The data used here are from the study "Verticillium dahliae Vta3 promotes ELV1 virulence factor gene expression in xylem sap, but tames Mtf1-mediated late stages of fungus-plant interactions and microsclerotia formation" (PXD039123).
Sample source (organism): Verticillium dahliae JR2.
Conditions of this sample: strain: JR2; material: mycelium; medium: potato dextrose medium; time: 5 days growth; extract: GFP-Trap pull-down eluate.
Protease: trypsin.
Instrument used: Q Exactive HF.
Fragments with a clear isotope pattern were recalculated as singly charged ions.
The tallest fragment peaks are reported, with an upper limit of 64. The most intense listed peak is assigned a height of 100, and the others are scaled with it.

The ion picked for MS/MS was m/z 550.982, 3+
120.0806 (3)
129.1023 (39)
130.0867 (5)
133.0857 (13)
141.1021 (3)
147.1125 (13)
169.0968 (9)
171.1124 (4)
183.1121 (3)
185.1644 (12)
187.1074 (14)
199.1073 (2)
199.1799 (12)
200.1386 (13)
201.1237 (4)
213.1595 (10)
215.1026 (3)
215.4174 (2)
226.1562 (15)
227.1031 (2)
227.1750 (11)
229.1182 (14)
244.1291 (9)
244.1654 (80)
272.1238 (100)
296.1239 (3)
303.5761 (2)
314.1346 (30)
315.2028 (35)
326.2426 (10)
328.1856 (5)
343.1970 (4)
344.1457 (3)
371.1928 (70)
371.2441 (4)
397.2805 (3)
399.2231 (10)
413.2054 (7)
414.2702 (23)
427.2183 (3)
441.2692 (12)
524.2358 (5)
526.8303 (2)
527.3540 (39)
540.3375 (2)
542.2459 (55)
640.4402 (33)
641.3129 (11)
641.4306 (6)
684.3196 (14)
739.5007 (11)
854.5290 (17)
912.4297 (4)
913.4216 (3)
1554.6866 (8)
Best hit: (+57.02)-VDVPTDIDVILVAPK
Chance of being right: 75%
Other candidates: none of these (prob. 25%)
Neutral mass: 1649.924 Da
Fragment assignments:
120.0806 (3) unknown
129.1023 (39) a1
130.0867 (5) y1-NH3
133.0857 (13) unknown
141.1021 (3) internal AP-CO
147.1125 (13) y1
169.0968 (9) internal AP
171.1124 (4) internal VA
183.1121 (3) unknown
185.1644 (12) internal VI-CO
187.1074 (14) internal DV-CO
199.1073 (2) internal PT
199.1799 (12) internal IL-CO
200.1386 (13) unknown
201.1237 (4) internal DI-CO
213.1595 (10) internal VI
215.1026 (3) internal DV
215.4174 (2) unknown
226.1562 (15) y2-H2O
227.1031 (2) unknown
227.1750 (11) internal IL
229.1182 (14) internal DI
244.1291 (9) a2
244.1654 (80) y2
272.1238 (100) b2
296.1239 (3) internal PTD-H2O
303.5761 (2) unknown
314.1346 (30) internal PTD
315.2028 (35) y3
326.2426 (10) internal VIL
328.1856 (5) internal IDV
343.1970 (4) a3
344.1457 (3) internal DID
371.1928 (70) b3
371.2441 (4) unknown
397.2805 (3) internal ILVA
399.2231 (10) unknown
413.2054 (7) internal DVPT
414.2702 (23) y4
427.2183 (3) internal PTDI
441.2692 (12) internal IDVI
524.2358 (5) unknown
526.8303 (2) unknown
527.3540 (39) y5
540.3375 (2) unknown
542.2459 (55) internal PTDID
640.4402 (33) y6
641.3129 (11) internal PTDIDV
641.4306 (6) unknown
684.3196 (14) b6
739.5007 (11) y7
854.5290 (17) y8
912.4297 (4) b8
913.4216 (3) unknown
1554.6866 (8) unknown